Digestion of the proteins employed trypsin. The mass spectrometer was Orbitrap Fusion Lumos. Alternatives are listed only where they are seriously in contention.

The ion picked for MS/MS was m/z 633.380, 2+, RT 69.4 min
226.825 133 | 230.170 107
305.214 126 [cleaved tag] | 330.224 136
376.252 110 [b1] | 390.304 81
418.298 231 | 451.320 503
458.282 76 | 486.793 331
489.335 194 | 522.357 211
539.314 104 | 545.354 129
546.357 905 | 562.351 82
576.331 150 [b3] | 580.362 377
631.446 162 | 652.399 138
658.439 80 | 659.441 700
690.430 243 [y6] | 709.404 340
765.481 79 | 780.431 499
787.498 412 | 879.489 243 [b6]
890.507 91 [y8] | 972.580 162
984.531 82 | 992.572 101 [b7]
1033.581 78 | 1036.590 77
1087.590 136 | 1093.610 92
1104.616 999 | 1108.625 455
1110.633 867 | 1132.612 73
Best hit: (+304.21)-AAEFGVLVR, 90%
PTMs: a TMTpro tag on the N-terminus | Share of listed intensity explained: 11% | Bonds covered: 4 of 8 | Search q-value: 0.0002 | Order not fixed by the main ion series: A2-E3, F4-V6, V8-R9